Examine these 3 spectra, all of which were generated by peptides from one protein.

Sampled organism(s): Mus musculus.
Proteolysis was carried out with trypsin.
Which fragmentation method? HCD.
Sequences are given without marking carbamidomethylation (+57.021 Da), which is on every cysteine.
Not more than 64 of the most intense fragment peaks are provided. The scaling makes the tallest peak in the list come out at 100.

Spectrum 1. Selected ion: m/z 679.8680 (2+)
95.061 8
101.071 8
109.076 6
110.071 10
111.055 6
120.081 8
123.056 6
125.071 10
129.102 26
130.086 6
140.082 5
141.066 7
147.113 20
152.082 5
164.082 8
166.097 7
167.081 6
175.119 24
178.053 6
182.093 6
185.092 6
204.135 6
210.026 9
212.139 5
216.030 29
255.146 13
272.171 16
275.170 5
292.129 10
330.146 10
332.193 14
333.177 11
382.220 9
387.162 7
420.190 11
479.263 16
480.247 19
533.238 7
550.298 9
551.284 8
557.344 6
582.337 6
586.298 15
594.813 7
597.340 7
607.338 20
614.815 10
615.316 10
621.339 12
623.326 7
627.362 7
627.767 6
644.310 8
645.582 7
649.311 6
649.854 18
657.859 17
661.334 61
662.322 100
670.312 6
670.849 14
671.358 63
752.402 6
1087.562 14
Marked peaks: 175.119 (y1) | 272.171 (y2) | 382.220 (y6 2+) | 594.813 (y10 2+) | 623.326 (y11 2+) | 752.402 (b7) | 1087.562 (b10) | 255.146 (y2-NH3) | 586.298 (y10-NH3 2+) | 614.815 (y11-NH3 2+) | 671.358 (p-NH3 2+) | 101.071 (imm. Q) | 110.071 (imm. H) | 615.316 (y11-NH3 2+ isotope)
Top hit: LGPAQERPTHPR
Estimated confidence: confident

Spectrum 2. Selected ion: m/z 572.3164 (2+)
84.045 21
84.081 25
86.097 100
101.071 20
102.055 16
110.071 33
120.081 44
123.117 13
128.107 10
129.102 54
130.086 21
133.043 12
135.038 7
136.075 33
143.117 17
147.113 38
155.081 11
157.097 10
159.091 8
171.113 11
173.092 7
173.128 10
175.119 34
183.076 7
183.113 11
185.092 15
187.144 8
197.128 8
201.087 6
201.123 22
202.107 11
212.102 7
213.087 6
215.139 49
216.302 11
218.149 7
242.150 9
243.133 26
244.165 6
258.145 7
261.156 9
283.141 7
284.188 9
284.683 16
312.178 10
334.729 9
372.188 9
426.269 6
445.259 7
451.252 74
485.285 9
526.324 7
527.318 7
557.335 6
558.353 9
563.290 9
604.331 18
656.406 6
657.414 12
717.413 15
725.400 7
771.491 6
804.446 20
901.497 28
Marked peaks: 147.113 (y1) | 604.331 (y5) | 717.413 (y6) | 804.446 (y7) | 901.497 (y8) | 451.252 (y8 2+) | 243.133 (b2) | 129.102 (y1-H2O) | 130.086 (y1-NH3) | 258.145 (y2-H2O) | 215.139 (a2) | 84.045 (imm. E-H2O) | 84.081 (imm. K-NH3) | 86.097 (imm. L/I) | 101.071 (imm. Q) | 102.055 (imm. E)
Top hit: LEPSLSIQEK
Estimated confidence: confident

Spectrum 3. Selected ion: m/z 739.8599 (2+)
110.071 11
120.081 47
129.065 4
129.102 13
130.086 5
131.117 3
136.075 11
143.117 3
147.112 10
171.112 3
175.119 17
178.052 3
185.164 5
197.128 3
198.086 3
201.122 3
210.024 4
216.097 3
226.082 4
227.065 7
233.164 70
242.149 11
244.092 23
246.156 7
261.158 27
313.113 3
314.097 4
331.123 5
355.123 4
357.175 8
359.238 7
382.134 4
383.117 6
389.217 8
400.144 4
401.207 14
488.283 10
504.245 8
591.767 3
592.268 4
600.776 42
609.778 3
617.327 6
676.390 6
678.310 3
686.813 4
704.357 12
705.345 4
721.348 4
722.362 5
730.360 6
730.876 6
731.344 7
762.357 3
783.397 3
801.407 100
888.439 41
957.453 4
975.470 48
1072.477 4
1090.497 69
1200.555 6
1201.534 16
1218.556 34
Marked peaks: 175.119 (y1) | 246.156 (y2) | 359.238 (y3) | 488.283 (y4) | 617.327 (y5) | 704.357 (y6) | 801.407 (y7) | 401.207 (y7 2+) | 888.439 (y8) | 975.470 (y9) | 1090.497 (y10) | 1218.556 (y11) | 609.778 (y11 2+) | 261.158 (b2) | 389.217 (b3) | 504.245 (b4) | 678.310 (b6) | 783.397 (y7-H2O) | 957.453 (y9-H2O) | 1072.477 (y10-H2O) | 1200.555 (y11-H2O) | 1201.534 (y11-NH3) | 600.776 (y11-H2O 2+) | 233.164 (a2) | 731.344 (p-NH3 2+) | 216.097 (internal QD-CO) | 242.149 (internal LQ) | 244.092 (internal QD) | 313.113 (internal QDS-H2O) | 331.123 (internal QDS) | 357.175 (internal LQD) | 120.081 (imm. F)
Top hit: FLQDSSPSEELAR
Estimated confidence: confident

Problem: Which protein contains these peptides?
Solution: Myosin XVB (Myo15b, I7HPW8).